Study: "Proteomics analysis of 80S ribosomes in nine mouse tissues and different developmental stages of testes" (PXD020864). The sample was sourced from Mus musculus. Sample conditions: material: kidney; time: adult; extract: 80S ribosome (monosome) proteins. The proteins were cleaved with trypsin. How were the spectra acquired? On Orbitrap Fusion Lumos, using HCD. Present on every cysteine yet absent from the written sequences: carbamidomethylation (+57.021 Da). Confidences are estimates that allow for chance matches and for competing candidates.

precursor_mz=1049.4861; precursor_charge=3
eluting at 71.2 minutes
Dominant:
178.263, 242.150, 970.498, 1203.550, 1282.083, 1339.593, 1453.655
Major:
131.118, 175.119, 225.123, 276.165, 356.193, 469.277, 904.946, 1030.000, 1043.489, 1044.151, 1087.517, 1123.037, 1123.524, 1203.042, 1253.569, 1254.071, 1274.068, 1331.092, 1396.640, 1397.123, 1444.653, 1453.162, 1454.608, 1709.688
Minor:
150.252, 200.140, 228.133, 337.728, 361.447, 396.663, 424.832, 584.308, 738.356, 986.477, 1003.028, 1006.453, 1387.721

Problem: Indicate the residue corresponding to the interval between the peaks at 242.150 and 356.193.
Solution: Here the gap is 114.043, a match for asparagine (N) with its residue mass of 114.043.

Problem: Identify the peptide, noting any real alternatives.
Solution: LQNLDGTCADSYSFVFSRDPNGLSPETR
Probability correct: 99%

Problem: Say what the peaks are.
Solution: y1+ 175.119; internal-NL-CO 200.140; b2-NH3+ 225.123; internal-NL 228.133; b2+ 242.150; y2+ 276.165; b3+ 356.193; b4+ 469.277; b5+ 584.308; y13++ 738.356; y16++ 904.946; y9+ 970.498; y17++ 986.477; y18++ 1030.000; precursor-H2O+++ 1043.489; y19++ 1087.517; y20++ 1123.037; y21++ 1203.042; y21++ isotope 1203.550; y22++ 1253.569; y22++ isotope 1254.071; y23++ 1282.083; y24-NH3++ 1331.092; y24++ 1339.593; y26-NH3++ 1444.653; y26++ 1453.162; y26++ isotope 1453.655

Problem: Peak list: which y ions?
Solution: y1, y2, y9, y13, y16, y17, y18, y19, y20, y21, y22, y23, y24 and y26.

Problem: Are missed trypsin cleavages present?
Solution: The missed-cleavage count is 1, with no cut after R18.

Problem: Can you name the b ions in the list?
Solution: b2, b3, b4 and b5.

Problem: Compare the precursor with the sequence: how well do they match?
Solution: Compared with the calculated m/z (1049.4876), the error amounts to -1.5 ppm.